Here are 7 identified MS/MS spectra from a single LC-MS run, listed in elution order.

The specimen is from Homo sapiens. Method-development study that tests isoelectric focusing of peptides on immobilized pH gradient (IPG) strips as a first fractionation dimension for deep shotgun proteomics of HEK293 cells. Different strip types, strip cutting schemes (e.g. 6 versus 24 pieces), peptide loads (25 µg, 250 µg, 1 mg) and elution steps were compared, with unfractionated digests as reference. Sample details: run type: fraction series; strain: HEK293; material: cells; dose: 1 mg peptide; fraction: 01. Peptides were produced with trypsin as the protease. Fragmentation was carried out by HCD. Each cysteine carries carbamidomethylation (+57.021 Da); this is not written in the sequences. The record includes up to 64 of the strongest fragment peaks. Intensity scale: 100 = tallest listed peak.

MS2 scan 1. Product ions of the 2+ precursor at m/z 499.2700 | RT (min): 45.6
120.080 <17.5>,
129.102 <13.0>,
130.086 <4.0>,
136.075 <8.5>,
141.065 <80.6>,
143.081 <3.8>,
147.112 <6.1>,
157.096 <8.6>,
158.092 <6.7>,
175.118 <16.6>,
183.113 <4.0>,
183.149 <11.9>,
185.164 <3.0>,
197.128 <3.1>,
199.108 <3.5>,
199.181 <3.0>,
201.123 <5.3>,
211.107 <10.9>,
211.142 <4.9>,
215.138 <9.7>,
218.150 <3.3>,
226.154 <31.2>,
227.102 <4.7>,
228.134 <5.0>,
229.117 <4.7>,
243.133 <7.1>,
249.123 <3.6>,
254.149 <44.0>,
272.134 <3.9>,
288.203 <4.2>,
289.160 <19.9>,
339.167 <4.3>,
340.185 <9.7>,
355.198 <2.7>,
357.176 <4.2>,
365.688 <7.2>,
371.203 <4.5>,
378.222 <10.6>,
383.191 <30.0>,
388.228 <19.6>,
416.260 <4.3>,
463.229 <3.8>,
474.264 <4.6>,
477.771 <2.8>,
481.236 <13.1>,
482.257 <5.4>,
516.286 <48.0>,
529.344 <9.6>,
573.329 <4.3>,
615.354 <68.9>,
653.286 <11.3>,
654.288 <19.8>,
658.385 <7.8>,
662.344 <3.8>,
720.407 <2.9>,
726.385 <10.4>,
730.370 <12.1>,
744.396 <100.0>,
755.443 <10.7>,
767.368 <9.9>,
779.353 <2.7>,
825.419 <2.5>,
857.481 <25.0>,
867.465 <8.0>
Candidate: (+43.01)-PIEVQVGGR
Estimated probability: 0.90
Interpreted peaks: internal-VG-CO 129.10; b(1) 141.07; internal-VG 157.10; y(1)-NH3 158.09; y(1) 175.12; internal-EV-CO 201.12; internal-EV-H2O 211.11; internal-IE-CO 215.14; a(2) 226.15; internal-VQ 228.13; internal-EV 229.12; internal-IE 243.13; b(2) 254.15; y(3)-NH3 272.13; y(3) 289.16; internal-EVQ-H2O 339.17; a(3) 355.20; internal-EVQ 357.18; y(4)-NH3 371.20; b(3) 383.19; y(4) 388.23; b(4) 482.26; y(5) 516.29; y(6) 615.35; y(7)-H2O 726.39; y(7) 744.40; y(8) 857.48

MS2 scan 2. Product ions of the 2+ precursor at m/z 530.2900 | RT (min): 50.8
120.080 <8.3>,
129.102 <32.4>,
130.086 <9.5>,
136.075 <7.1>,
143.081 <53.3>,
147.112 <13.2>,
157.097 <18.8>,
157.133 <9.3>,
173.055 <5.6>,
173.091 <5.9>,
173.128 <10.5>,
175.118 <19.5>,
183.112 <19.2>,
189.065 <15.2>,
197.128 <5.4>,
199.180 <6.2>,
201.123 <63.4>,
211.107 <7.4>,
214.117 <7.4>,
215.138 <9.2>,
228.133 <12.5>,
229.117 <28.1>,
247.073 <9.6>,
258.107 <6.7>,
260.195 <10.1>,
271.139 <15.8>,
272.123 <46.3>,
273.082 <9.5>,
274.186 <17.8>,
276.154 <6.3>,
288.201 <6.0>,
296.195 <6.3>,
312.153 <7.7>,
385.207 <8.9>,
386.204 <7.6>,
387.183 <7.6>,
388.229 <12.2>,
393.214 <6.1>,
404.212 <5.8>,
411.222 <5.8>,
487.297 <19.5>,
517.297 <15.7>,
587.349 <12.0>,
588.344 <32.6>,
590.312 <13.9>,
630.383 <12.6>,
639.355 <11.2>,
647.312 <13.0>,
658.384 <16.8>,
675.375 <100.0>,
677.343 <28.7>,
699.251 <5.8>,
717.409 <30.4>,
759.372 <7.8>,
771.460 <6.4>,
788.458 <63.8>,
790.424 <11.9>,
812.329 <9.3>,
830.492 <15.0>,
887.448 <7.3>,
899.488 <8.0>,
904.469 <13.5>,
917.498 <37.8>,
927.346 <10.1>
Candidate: (+43.01)-VELSTVNVR
Estimated probability: 0.99
Interpreted peaks: b(1) 143.08; y(1) 175.12; b(2) 272.12; y(2) 274.19; b(3) 385.21; y(3) 388.23; y(4) 487.30; y(5) 588.34; y(6) 675.38; y(7) 788.46; y(8)-H2O 899.49; y(8) 917.50

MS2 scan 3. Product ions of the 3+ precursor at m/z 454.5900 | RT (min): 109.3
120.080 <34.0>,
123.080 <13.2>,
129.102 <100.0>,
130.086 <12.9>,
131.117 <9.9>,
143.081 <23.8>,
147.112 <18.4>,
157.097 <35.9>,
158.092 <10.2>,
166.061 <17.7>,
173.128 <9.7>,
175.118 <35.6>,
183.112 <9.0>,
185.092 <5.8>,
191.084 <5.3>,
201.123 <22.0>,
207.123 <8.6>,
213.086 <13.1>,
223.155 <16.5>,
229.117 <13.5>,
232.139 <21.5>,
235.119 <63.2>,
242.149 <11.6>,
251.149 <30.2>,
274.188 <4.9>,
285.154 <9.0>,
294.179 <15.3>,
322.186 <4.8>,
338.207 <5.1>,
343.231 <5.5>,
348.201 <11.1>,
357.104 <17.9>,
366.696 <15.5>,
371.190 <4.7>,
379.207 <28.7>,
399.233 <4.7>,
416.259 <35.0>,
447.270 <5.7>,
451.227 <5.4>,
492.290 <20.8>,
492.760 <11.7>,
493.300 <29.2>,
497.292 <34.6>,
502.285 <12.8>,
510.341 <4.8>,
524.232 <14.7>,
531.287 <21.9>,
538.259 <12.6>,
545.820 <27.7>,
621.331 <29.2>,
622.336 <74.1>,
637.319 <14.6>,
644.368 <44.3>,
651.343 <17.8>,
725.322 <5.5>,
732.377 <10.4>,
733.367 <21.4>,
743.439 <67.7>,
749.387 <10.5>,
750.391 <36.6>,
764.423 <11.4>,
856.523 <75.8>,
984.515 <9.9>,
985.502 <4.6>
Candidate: (+43.01)-LDPHLVLDQLR
Estimated probability: 0.90
Interpreted peaks: a(1) 129.10; b(1) 157.10; y(1)-NH3 158.09; y(1) 175.12; internal-PHL 348.20; y(3)-NH3 399.23; y(3) 416.26; internal-PHLV 447.27; y(8)²⁺ 497.29; y(4) 531.29; y(9)²⁺ 545.82; y(5) 644.37; y(6) 743.44; y(7) 856.52

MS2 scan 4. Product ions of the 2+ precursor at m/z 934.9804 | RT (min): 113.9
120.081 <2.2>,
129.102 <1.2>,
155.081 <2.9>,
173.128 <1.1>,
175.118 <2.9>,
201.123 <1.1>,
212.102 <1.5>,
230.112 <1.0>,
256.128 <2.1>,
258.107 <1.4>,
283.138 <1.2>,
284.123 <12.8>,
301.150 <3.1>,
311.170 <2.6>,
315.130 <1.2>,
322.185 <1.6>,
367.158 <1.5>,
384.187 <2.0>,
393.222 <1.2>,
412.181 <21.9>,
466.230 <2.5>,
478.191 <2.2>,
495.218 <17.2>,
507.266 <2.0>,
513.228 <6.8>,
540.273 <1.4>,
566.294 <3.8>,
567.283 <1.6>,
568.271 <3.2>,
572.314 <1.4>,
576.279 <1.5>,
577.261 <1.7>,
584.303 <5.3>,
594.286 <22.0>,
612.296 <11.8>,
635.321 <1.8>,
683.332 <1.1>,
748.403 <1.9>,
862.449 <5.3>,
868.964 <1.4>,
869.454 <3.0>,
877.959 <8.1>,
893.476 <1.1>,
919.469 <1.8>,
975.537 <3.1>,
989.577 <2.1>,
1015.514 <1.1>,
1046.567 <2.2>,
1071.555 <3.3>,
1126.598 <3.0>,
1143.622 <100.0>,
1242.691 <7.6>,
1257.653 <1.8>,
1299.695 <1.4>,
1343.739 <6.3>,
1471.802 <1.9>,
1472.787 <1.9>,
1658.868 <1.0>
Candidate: (+43.01)-APGEQTVPALNLQNAFR
Estimated probability: 0.99
Interpreted peaks: F immonium 120.08; internal-PG 155.08; internal-TV-CO 173.13; y(1) 175.12; internal-TV 201.12; b(2) 212.10; internal-QT 230.11; internal-EQ 258.11; internal-PGE 284.12; internal-GEQ 315.13; y(2) 322.19; y(3) 393.22; internal-PGEQ 412.18; y(4) 507.27; internal-PGEQT 513.23; y(10)²⁺ 572.31; internal-PGEQTV 612.30; y(5) 635.32; y(6) 748.40; y(7) 862.45; y(16)-NH3²⁺ 869.45; y(16)²⁺ 877.96; y(8) 975.54; y(9) 1046.57; y(10)-NH3 1126.60; y(10) 1143.62; y(11) 1242.69; y(12) 1343.74; y(13) 1471.80

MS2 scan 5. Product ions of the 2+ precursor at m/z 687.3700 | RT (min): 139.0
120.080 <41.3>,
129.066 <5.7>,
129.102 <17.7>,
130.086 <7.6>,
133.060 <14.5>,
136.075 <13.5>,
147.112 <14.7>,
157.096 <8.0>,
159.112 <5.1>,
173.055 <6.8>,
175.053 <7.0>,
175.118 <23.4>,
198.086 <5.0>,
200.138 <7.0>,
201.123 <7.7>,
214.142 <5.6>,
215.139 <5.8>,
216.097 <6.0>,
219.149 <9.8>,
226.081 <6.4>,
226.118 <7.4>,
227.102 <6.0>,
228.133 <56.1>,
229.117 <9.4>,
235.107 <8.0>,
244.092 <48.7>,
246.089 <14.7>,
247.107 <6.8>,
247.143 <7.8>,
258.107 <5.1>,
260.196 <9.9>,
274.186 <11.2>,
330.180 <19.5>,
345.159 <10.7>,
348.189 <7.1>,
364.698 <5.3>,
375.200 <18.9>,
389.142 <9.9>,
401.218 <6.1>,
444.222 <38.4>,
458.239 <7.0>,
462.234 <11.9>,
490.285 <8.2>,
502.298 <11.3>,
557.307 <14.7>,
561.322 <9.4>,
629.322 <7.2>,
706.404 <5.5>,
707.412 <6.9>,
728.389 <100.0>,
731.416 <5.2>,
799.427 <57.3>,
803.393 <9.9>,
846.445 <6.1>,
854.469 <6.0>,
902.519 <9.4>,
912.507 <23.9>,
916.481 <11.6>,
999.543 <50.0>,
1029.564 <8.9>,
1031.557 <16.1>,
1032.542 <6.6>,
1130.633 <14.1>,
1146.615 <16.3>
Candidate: (+43.01)-ALFSLAPEVEVR
Estimated probability: 0.99
Interpreted peaks: F immonium 120.08; y(1) 175.12; a(2) 200.14; internal-SL 201.12; internal-PE 227.10; b(2) 228.13; internal-EV 229.12; internal-FS 235.11; y(2) 274.19; internal-LFS-H2O 330.18; internal-LFS 348.19; y(6)²⁺ 364.70; b(3) 375.20; b(4)-H2O 444.22; b(4) 462.23; y(4) 502.30; b(5)-H2O 557.31; y(6) 728.39; y(7) 799.43; y(8) 912.51; y(9) 999.54; y(10) 1146.62

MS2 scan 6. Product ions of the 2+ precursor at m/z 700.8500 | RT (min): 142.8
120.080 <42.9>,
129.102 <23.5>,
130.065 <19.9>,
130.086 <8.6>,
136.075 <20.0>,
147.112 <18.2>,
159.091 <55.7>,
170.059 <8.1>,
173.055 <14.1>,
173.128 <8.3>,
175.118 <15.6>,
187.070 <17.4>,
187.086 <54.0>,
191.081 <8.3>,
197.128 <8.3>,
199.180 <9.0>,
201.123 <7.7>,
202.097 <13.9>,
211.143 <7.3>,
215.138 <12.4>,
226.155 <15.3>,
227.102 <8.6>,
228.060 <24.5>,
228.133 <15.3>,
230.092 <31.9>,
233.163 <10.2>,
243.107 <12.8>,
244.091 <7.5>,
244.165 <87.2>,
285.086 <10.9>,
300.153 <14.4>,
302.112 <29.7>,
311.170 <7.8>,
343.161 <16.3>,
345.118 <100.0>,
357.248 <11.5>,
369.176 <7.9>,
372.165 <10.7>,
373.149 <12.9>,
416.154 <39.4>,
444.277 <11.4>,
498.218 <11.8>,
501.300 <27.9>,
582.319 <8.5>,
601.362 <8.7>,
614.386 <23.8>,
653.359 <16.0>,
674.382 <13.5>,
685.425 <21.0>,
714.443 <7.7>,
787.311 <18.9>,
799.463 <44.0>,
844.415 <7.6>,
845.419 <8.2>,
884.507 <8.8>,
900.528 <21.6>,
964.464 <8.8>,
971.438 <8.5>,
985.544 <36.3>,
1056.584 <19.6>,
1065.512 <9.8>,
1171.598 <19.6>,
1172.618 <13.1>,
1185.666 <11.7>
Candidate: (+43.01)-WDAWNALGSLPK
Estimated probability: 0.99
Interpreted peaks: y(1)-H2O 129.10; y(1)-NH3 130.09; y(1) 147.11; W immonium 159.09; internal-SL-CO 173.13; internal-DA 187.07; internal-SL 201.12; a(1) 202.10; internal-LP 211.14; y(2)-H2O 226.16; b(1) 230.09; y(2) 244.17; b(2) 345.12; y(3) 357.25; internal-AWN 372.17; internal-DAW 373.15; b(3) 416.15; y(4) 444.28; y(5) 501.30; y(6) 614.39; y(7) 685.43; b(6) 787.31; y(8) 799.46; y(9) 985.54; y(10) 1056.58; y(11) 1171.60

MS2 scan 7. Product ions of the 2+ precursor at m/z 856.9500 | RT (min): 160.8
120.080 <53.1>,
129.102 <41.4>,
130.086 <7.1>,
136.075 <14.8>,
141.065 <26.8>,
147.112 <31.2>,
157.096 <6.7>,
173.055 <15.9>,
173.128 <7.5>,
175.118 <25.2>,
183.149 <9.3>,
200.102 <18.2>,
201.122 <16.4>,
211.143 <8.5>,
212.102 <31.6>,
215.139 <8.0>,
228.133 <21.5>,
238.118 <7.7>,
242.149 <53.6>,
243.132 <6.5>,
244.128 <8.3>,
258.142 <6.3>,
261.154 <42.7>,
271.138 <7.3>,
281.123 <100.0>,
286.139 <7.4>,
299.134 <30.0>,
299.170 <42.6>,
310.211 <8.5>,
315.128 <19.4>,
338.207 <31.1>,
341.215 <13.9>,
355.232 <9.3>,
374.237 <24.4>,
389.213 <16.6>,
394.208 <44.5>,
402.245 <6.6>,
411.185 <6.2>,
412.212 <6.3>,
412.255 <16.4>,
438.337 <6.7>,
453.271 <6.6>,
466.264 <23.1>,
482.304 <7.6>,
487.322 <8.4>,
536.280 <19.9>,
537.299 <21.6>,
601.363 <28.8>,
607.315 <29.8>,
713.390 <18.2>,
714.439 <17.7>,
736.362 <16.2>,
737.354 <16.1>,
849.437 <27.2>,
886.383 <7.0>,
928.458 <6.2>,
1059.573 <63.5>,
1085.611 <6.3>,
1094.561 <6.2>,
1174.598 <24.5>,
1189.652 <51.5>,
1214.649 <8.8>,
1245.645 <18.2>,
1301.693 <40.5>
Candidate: (+43.01)-PASISEEELLNLINK
Estimated probability: 0.99
Interpreted peaks: y(1)-H2O 129.10; y(1)-NH3 130.09; b(1) 141.07; y(1) 147.11; b(2) 212.10; y(2)-NH3 244.13; y(2) 261.15; a(3) 271.14; b(3)-H2O 281.12; b(3) 299.13; internal-LLN 341.22; y(3) 374.24; b(4)-H2O 394.21; b(4) 412.21; y(4) 487.32; y(5) 601.36; y(6) 714.44; b(8) 886.38; y(9) 1085.61; y(10) 1214.65; y(11) 1301.69